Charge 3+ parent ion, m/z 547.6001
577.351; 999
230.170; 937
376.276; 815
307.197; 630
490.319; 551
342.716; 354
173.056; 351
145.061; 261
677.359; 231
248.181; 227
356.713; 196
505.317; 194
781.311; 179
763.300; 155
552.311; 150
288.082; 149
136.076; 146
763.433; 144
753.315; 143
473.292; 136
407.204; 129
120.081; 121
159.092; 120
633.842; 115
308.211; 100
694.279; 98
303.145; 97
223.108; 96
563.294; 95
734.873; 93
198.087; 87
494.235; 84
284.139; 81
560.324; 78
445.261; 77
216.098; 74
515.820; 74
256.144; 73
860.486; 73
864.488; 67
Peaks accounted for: 376.276 -> y1 +K[TMT6plex], 490.319 -> y2 +N, 577.351 -> y3 +S, 763.433 -> y4 +W, 860.486 -> y5 +P, 552.311 -> y7²⁺ +RS, 633.842 -> y8²⁺ +Y, 677.359 -> y9²⁺ +S, 734.873 -> y10²⁺ +D, 173.056 -> b2 +DG, 288.082 -> b3 +D, 694.279 -> b6 +SYR, 781.311 -> b7 +S, 473.292 -> y2-NH3, 560.324 -> y3-NH3, 763.300 -> b7-H2O, 145.061 -> a2, 753.315 -> a7, 256.144 -> int. PW-CO, 284.139 -> int. PW, 407.204 -> int. SYR, 494.235 -> int. SYRS, 136.076 -> Y immonium, 159.092 -> W immonium, 230.170 -> whole tag
Candidates, best first:
  DGDSYRSPWSNK[TMT6plex] (99%)
Modifications: a TMT 6/10/11-plex tag on K12 | Chemical formula: C68[13C]4H106N19[15N]O24 | Theoretical neutral mass: 1639.7793 Da | Share of listed intensity explained: 72% | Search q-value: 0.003 | Protein match: F-actin-capping protein subunit beta (CAPZB, P47756) | Protein positions: 67-78 | Organism: Homo sapiens | Precursor neutral mass: 1639.778 Da

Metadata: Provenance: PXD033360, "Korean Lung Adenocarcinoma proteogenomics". The origin of the sample is Homo sapiens. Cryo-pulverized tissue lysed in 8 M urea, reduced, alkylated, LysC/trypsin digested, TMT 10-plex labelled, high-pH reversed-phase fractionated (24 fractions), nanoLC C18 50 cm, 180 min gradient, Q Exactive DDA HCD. Experimental condition: material: lung tissue; clinical group: never-smoker lung adenocarcinoma without EGFR or ALK alteration; extract: tryptic peptides, high-pH reversed-phase fraction, global proteome; fraction: 4. For digestion, trypsin was used. The mass spectrometer used was Q Exactive, with HCD as the fragmentation method.